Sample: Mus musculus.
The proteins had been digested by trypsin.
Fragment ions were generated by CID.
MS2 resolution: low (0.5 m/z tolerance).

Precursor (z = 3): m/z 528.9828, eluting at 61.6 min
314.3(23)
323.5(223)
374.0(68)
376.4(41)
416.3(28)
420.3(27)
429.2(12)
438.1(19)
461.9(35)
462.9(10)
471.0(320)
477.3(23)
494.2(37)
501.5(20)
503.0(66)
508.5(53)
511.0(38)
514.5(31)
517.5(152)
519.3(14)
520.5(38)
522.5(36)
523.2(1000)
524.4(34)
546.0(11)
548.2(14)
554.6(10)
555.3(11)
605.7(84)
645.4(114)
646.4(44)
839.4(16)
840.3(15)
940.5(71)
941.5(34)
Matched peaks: 323.5: y4++, 374.0: y5++, 376.4: y1, 420.3: b6++, 461.9: b7-H2O++, 471.0: b7++, 477.3: y2, 523.2: precursor-H2O+++, 605.7: b10++, 645.4: y4, 646.4: y4 M+1, 940.5: b7, 941.5: b7 M+1
Best candidate: (+229.16)-SPPSLQTPATK(+229.16) - 99%
Modifications: a TMT 6/10/11-plex tag on the N-terminus and a TMT 6/10/11-plex tag on K11
Precursor error: -1.4 ppm
Explained intensity: 75%
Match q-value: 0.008
Protein: Metastasis-associated protein MTA3 (Mta3, Q924K8)
Protein positions: 547-557
Species: Mus musculus
Measured neutral mass: 1583.927 Da